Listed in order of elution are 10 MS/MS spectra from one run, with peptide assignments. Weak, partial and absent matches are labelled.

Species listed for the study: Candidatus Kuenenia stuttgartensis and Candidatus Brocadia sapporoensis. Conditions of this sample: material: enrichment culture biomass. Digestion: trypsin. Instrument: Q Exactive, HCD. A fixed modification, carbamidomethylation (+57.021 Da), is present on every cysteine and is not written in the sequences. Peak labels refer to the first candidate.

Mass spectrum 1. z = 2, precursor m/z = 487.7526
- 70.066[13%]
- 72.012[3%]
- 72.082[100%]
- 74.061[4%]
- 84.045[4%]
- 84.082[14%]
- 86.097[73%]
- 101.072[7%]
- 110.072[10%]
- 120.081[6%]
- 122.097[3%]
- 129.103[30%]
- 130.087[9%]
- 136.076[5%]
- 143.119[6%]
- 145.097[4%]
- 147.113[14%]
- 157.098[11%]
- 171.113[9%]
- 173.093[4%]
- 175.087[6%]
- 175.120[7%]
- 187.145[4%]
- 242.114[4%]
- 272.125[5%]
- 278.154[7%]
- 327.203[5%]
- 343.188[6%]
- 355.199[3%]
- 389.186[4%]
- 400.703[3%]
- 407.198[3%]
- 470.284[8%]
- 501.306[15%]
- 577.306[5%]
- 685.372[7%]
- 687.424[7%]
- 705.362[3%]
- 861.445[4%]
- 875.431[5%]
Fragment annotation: 70.066 immonium P; 72.082 immonium V; 84.082 immonium K-NH3; 86.097 immonium L/I; 129.103 a2; 130.087 y1-NH3; 143.119 internal-GI-CO; 147.113 y1; 157.098 b2; 171.113 internal-GI; 242.114 internal-PSG; 272.125 b3; 343.188 y6-H2O²⁺; 355.199 internal-PSGI; 400.703 y7-H2O²⁺; 501.306 y5; 685.372 y6-H2O; 875.431 y8
Top hit: VGDW(ox)PSGIK (leaning)

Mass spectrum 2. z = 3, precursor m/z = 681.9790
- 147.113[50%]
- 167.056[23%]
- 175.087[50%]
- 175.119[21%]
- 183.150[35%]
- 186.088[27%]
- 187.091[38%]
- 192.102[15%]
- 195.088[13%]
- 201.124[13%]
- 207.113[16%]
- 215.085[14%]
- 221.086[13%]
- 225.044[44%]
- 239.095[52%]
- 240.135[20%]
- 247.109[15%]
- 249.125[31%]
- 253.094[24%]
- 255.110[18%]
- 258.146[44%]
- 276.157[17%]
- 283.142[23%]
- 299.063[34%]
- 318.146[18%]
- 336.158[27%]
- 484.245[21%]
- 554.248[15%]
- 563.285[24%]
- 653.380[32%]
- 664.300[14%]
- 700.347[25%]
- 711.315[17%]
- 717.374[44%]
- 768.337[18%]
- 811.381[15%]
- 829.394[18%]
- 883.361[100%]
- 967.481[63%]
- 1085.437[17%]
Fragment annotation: 147.113 y1; 255.110 b2-NH3; 258.146 y2-H2O; 276.157 y2; 563.285 y5; 700.347 y6; 711.315 b5; 768.337 b6; 811.381 y7-H2O; 829.394 y7; 883.361 b7; 1085.437 b8
Top hit: DRYFEGDW(ox)KEHGMVEK isolated at M+2 (fairly confident)
Backbone bonds with an ion: 9 of 15; Residues the ladder does not order: D1-E5, G12-V14

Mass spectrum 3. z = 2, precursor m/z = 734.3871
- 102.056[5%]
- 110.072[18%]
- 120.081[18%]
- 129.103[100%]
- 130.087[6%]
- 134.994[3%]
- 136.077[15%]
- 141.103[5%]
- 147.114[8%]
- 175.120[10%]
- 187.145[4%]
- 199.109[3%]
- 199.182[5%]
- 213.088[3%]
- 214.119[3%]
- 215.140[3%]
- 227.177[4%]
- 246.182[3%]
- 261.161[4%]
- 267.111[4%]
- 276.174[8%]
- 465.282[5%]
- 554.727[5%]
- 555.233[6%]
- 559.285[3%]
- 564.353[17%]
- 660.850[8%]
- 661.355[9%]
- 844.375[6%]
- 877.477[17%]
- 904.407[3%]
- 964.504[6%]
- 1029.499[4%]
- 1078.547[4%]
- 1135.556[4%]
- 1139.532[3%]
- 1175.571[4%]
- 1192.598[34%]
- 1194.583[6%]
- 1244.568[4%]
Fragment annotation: 120.081 immonium F; 136.077 immonium Y; 199.109 internal-PT; 276.174 b2; 465.282 y3; 559.285 y10-H2O²⁺; 564.353 y4; 660.850 y12²⁺; 661.355 y5-H2O; 877.477 y7; 904.407 b9; 964.504 y8; 1078.547 y9; 1135.556 y10; 1175.571 y11-NH3; 1192.598 y11
Top hit: FKGGNSPTDVYLR(me) (tentative)

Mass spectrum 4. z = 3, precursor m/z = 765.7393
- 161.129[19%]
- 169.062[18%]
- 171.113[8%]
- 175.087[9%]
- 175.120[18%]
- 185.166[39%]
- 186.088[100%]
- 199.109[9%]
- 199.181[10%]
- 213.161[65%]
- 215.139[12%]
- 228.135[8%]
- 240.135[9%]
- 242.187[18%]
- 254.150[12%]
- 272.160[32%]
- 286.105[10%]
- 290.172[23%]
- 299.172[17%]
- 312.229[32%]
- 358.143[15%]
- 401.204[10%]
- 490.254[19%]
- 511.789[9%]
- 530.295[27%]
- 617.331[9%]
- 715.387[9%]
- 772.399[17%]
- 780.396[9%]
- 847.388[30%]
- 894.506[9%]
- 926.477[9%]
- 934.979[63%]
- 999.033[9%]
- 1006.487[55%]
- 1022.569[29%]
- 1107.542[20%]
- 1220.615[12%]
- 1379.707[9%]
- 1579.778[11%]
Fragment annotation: 169.062 b2-NH3; 186.088 b2; 228.135 internal-NI; 242.187 internal-IK; 254.150 b5-NH3²⁺; 272.160 y2-H2O; 290.172 y2; 299.172 b3; 358.143 internal-PME; 401.204 y3-H2O; 490.254 y4; 772.399 y13²⁺; 847.388 y7; 926.477 y16-NH3²⁺; 934.979 y16²⁺; 999.033 y17²⁺
Top hit: ANIKPLDDRVVVQPMEAEE(me)K (doubtful); alternatively ANIKPLDDRVVVQPMEAEEK(me) (doubtful)
The fragments leave the site open.

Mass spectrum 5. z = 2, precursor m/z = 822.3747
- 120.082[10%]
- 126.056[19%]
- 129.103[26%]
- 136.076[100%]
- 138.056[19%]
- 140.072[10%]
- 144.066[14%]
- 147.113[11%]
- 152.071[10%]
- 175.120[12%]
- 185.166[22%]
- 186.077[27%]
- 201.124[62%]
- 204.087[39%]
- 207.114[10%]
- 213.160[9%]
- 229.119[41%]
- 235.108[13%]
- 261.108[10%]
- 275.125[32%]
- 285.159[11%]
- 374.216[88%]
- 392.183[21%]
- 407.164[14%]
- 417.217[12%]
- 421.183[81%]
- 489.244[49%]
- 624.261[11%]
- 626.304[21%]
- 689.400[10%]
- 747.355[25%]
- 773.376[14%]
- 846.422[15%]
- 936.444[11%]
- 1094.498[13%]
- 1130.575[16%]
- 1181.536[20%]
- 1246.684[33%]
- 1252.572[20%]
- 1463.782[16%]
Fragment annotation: 120.082 immonium F; 136.076 immonium Y; 201.124 a2; 207.114 internal-YA-CO; 229.119 b2; 235.108 internal-YA; 374.216 y4; 392.183 b3; 489.244 y5; 626.304 y6; 773.376 y7; 936.444 y8; 1094.498 y10; 1181.536 y11; 1252.572 y12
Top hit: DIYASGTYFHDGGAR(me) (doubtful); alternatively DIYASGTYFHD(me)GGAR (doubtful)
The fragments leave the site open.

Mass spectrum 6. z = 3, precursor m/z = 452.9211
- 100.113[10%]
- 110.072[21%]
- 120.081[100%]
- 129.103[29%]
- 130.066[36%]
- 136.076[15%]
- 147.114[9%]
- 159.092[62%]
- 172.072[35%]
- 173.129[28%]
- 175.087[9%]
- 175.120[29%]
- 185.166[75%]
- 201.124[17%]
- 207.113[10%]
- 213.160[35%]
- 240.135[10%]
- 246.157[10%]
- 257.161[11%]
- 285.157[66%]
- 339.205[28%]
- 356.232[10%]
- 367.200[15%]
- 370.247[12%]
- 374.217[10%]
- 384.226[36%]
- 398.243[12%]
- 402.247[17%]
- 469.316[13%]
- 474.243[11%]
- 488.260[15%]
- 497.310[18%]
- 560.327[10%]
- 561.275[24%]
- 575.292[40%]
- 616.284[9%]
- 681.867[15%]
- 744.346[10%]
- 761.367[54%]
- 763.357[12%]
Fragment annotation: 159.092 immonium W; 185.166 a2; 213.160 b2; 246.157 y2; 285.157 internal-IGN; 356.232 a4; 367.200 b4-NH3; 374.217 y3; 384.226 b4; 398.243 internal-IGNL; 469.316 a5; 488.260 y4; 497.310 b5; 575.292 y5; 744.346 y6-NH3; 761.367 y6
Top hit: VIGNLVWSNQGR(me) (tentative)

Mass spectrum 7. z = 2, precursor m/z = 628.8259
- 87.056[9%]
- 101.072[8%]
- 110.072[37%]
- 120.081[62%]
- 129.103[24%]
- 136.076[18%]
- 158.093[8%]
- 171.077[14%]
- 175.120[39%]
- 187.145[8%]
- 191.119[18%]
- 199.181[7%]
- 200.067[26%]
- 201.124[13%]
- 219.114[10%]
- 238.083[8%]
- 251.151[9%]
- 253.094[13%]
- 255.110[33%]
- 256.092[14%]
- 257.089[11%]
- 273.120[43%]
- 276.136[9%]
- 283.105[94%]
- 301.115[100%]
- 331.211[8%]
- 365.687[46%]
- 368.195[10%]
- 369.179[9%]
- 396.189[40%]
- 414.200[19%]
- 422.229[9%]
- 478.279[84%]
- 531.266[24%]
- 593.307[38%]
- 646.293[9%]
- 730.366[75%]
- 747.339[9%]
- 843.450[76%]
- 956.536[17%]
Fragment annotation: 87.056 immonium N; 110.072 immonium H; 120.081 immonium F; 158.093 y1-NH3; 175.120 y1; 200.067 b2; 251.151 internal-IH; 253.094 internal-HD; 273.120 a3; 283.105 b3-H2O; 301.115 b3; 331.211 y3; 365.687 y6²⁺; 396.189 b4-H2O; 414.200 b4; 422.229 y7²⁺; 478.279 y4; 593.307 y5; 730.366 y6; 843.450 y7; 956.536 y8
Top hit: (fo)-GNTIIHDFGVR (fairly confident)
Precursor mass error: +5.0 ppm; Backbone bonds with an ion: 8 of 10; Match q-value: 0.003; Residues the ladder does not order: G1-N2, G9-V10

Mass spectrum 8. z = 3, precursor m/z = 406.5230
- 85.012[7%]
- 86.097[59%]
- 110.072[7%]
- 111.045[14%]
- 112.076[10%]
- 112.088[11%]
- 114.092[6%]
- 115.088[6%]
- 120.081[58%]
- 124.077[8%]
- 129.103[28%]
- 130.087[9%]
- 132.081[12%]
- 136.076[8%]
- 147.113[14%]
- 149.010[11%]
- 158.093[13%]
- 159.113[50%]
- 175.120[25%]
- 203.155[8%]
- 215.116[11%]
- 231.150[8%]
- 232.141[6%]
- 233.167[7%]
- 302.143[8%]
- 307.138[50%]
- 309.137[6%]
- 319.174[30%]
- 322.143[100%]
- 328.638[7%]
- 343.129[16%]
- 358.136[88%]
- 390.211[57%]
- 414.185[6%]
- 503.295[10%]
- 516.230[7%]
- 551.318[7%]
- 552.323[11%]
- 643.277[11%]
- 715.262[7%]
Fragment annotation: 86.097 immonium L/I; 112.088 immonium R-NH3; 120.081 immonium F; 158.093 y1-NH3; 159.113 a2; 175.120 y1; 215.116 y2-NH3; 232.141 y2; 302.143 y3-NH3; 319.174 y3; 328.638 y6²⁺; 390.211 y4; 503.295 y5; 516.230 y9²⁺; 715.262 b6
Top hit: SVDFIDIASGR with a calcium ion in place of two protons (+37.947 Da); the site is not settled (fairly confident)

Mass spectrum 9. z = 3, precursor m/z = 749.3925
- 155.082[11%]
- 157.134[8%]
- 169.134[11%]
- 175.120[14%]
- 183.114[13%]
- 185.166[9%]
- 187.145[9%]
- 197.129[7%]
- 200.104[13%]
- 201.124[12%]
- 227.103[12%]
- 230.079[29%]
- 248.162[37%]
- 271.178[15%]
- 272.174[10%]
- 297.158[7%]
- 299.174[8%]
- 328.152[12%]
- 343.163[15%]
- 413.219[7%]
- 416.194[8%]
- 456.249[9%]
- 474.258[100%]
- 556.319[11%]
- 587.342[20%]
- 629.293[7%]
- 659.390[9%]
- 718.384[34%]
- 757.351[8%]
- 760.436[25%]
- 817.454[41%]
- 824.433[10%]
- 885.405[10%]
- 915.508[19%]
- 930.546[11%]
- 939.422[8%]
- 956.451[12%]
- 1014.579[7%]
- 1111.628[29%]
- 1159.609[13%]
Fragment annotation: 200.104 b3; 248.162 y2; 271.178 a4; 299.174 b4; 328.152 internal-PET; 413.219 b5; 456.249 y4-H2O; 474.258 y4; 587.342 y5; 629.293 b7; 757.351 b8; 885.405 b9; 939.422 b10-NH3; 956.451 b10
Top hit: AAGVNTDQQALNNIVM(ox)LPETK isolated at M+3 (fairly confident)
Backbone bonds with an ion: 10 of 20; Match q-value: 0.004; Residues the ladder does not order: A1-G3, T6-D7, L11-M16, P18-E19, T20-K21

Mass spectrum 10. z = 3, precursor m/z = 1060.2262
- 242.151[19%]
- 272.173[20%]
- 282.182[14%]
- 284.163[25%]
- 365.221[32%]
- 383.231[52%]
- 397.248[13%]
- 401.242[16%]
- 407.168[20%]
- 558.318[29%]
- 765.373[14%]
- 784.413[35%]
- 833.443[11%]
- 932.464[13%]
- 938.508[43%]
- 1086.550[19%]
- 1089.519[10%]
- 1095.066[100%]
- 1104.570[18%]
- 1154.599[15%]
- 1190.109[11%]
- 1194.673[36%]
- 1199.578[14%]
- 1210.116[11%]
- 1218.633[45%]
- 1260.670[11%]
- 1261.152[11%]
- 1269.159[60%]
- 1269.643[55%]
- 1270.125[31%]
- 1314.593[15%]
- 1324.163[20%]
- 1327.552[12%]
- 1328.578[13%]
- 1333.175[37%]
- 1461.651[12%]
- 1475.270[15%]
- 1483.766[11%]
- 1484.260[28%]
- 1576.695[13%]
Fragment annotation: 242.151 internal-IQ; 282.182 b3-H2O; 383.231 b4-H2O; 401.242 b4; 558.318 y4; 784.413 y6; 833.443 y14²⁺; 938.508 y16²⁺; 1095.066 y18-H2O²⁺; 1154.599 y19²⁺; 1190.109 y20²⁺; 1194.673 y10; 1210.116 y21-NH3²⁺; 1218.633 y21²⁺; 1269.159 y22²⁺; 1324.163 y23-H2O²⁺; 1333.175 y23²⁺; 1475.270 y26-NH3²⁺; 1483.766 y26²⁺; 1484.260 y26²⁺ M+1
Top hit: VISTIQTGATW(ox)EPLGREEPLTVPEVHFR (tentative)